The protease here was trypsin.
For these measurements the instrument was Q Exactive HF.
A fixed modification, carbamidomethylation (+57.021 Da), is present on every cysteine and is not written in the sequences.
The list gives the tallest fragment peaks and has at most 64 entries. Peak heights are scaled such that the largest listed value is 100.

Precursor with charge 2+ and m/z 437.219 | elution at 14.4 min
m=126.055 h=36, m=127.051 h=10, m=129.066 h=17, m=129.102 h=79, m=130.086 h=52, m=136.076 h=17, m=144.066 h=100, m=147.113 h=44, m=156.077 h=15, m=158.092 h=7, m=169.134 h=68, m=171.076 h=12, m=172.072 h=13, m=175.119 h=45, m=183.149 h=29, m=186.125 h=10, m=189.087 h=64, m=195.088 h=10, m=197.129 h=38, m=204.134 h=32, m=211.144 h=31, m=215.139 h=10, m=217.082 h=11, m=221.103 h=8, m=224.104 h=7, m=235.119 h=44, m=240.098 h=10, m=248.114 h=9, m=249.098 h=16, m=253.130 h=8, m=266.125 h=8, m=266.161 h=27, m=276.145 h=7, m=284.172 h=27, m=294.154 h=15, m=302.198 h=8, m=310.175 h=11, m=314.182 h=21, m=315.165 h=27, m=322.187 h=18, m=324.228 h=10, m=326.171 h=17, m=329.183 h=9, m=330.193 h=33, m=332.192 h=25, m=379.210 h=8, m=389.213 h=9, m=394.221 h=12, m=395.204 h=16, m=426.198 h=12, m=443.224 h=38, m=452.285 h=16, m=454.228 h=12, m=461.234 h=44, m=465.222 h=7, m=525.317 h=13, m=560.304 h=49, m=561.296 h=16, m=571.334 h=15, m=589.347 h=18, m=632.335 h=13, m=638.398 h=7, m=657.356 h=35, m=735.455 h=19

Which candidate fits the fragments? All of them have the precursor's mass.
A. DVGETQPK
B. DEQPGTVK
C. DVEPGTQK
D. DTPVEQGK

Option D: DTPVEQGK. A count of matched b and y ions gives 1 for A, 1 for B, 1 for C and 8 for D.

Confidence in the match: 0.99
Marked peaks: y1-H2O 129.102, a2 189.087, y1-NH3 130.086, y5 560.304, y4 461.234, y1 147.113, y4-H2O 443.224, y6 657.356, y2 204.134, y3-NH3 315.165, y3 332.192, y3-H2O 314.182, int PVE 326.171, int PVEQ 454.228, b2 217.082, y2-H2O 186.125, y6^2+ 329.183
Probable second peptide in the scan: HPLIQHK (2+), giving b2 235.119, y2 284.172, y4 525.317, b5 589.347, y5 638.398, y6 735.455